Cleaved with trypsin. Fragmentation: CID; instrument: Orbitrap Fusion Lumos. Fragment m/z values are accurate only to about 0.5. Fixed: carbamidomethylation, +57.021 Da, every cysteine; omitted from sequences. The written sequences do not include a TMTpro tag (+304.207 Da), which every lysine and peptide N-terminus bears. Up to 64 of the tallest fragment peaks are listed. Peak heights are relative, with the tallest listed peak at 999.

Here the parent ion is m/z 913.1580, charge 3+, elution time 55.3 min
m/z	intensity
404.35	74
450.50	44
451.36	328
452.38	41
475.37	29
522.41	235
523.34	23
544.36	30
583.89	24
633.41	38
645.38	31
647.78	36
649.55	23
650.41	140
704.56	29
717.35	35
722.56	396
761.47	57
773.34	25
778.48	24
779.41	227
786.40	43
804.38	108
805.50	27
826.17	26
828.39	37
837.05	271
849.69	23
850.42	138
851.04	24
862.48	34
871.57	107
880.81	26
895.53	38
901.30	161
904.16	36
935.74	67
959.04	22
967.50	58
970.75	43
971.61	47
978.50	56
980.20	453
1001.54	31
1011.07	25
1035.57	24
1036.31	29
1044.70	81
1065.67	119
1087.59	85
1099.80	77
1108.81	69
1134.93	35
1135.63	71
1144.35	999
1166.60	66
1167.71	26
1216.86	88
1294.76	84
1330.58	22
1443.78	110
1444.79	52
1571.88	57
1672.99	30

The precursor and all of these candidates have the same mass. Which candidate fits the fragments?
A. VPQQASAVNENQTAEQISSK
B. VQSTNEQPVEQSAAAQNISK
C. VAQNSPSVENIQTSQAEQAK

Answer: C (VAQNSPSVENIQTSQAEQAK).

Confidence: 99%
Explained peaks: b1 = 404.35, y1 = 451.36, y1 isotope = 452.38, b2 = 475.37, y2 = 522.41, y2 isotope = 523.34, y8(2+) = 583.89, y3-17 = 633.41, y3 = 650.41, y10(2+) = 704.56, b4 = 717.35, b11(2+) = 722.56, y4 = 779.41, b5 = 804.38, b5 isotope = 805.50, y12(2+) = 826.17, b13(2+) = 837.05, y5 = 850.42, b14-18(2+) = 871.57, b6 = 901.30, y15(2+) = 967.50, y6 = 978.50, b16(2+) = 980.20, y16(2+) = 1011.07, b17-18(2+) = 1035.57, b17(2+) = 1044.70, y7 = 1065.67, b8 = 1087.59, b18(2+) = 1108.81, b19(2+) = 1144.35, y8 = 1166.60, b9 = 1216.86, y9 = 1294.76, b10 = 1330.58, b11 = 1443.78, b11 isotope = 1444.79, b12 = 1571.88, b13 = 1672.99